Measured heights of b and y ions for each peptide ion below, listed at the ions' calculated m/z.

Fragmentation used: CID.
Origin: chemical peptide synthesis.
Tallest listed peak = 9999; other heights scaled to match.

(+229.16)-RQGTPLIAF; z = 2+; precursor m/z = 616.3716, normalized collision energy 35
peak 237.123 / 400 y2
peak 336.703 / 200 b4^2
peak 350.207 / 200 y3
peak 385.230 / 500 b5^2
peak 386.271 / 200 b1
peak 441.772 / 5800 b6^2
peak 498.314 / 9999 b7^2
peak 514.330 / 100 b2
peak 533.832 / 8798 b8^2
peak 560.344 / 500 y5
peak 571.351 / 3300 b3
peak 672.399 / 600 b4
peak 882.536 / 2199 b6
peak 995.620 / 1200 b7
peak 1066.657 / 300 b8

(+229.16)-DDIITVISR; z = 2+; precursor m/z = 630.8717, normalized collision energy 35
peak 262.151 / 300 y2
peak 345.197 / 2099 b1
peak 375.235 / 300 y3
peak 460.224 / 9999 b2
peak 474.303 / 400 y4
peak 573.308 / 1999 b3
peak 575.351 / 1200 y5
peak 686.392 / 1899 b4
peak 688.435 / 1899 y6
peak 787.440 / 1700 b5
peak 801.519 / 7299 y7
peak 886.508 / 2700 b6
peak 916.546 / 2300 y8
peak 999.592 / 1899 b7
peak 1086.624 / 1300 b8

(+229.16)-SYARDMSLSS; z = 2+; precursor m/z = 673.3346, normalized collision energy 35
peak 193.082 / 100 y2
peak 317.202 / 700 b1
peak 411.719 / 8700 b5^2
peak 433.705 / 100 y8^2
peak 477.239 / 1100 b6^2
peak 480.266 / 1000 b2
peak 520.755 / 2600 b7^2
peak 524.238 / 200 y5
peak 551.303 / 1400 b3
peak 577.297 / 4599 b8^2
peak 620.813 / 9999 b9^2
peak 639.265 / 200 y6
peak 707.404 / 300 b4
peak 795.367 / 300 y7
peak 822.431 / 700 b5
peak 866.404 / 800 y8
peak 953.471 / 300 b6
peak 1029.467 / 1400 y9
peak 1040.503 / 500 b7
peak 1153.587 / 800 b8

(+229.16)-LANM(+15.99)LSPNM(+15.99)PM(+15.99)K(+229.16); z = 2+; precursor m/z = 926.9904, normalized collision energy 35
peak 620.364 / 7499 y3
peak 788.454 / 5000 b5
peak 875.486 / 9999 b6
peak 978.495 / 7499 y6
peak 1065.527 / 5000 y7
peak 1233.617 / 2500 b9

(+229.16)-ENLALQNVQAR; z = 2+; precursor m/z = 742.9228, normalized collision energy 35
peak 246.156 / 300 y2
peak 358.196 / 300 y6^2
peak 359.213 / 3798 b1
peak 374.215 / 1100 y3
peak 450.257 / 100 y8^2
peak 473.283 / 5400 y4
peak 586.340 / 6201 b3
peak 587.326 / 4099 y5
peak 657.377 / 9999 b4
peak 715.385 / 4299 y6
peak 770.461 / 6000 b5
peak 828.469 / 5000 y7
peak 898.520 / 4099 b6
peak 899.506 / 8500 y8
peak 1012.590 / 5800 y9
peak 1111.631 / 3300 b8
peak 1126.633 / 6201 y10
peak 1239.689 / 1899 b9
peak 1310.727 / 2099 b10

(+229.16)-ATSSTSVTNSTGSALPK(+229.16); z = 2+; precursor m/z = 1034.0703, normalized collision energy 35
peak 301.207 / 200 b1
peak 376.276 / 1000 y1
peak 402.255 / 400 b2
peak 473.328 / 9999 y2
peak 489.287 / 400 b3
peak 576.319 / 600 b4
peak 586.413 / 1100 y3
peak 657.450 / 600 y4
peak 677.367 / 900 b5
peak 744.482 / 500 y5
peak 746.414 / 1100 y13^2
peak 764.399 / 1700 b6
peak 801.503 / 1100 y6
peak 833.446 / 100 y15^2
peak 863.467 / 2099 b7
peak 902.551 / 800 y7
peak 964.515 / 1300 b8
peak 989.583 / 1100 y8
peak 1078.558 / 1200 b9
peak 1103.626 / 1000 y9
peak 1165.590 / 900 b10
peak 1204.673 / 2500 y10
peak 1266.637 / 600 b11
peak 1303.742 / 500 y11
peak 1323.659 / 400 b12
peak 1390.774 / 600 y12
peak 1410.691 / 900 b13
peak 1481.728 / 2099 b14
peak 1491.822 / 300 y13
peak 1578.854 / 500 y14
peak 1594.812 / 5297 b15
peak 1665.886 / 300 y15
peak 1766.933 / 300 y16

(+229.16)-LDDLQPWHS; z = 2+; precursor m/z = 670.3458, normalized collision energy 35
peak 243.109 / 900 y2
peak 343.254 / 700 b1
peak 429.188 / 200 y3
peak 458.281 / 900 b2
peak 499.222 / 600 y8^2
peak 526.241 / 2900 y4
peak 573.308 / 3701 b3
peak 617.825 / 9999 b8^2
peak 686.392 / 600 b4
peak 767.383 / 1600 y6
peak 814.451 / 8598 b5
peak 882.410 / 500 y7
peak 911.504 / 800 b6
peak 997.437 / 1600 y8
peak 1097.583 / 4699 b7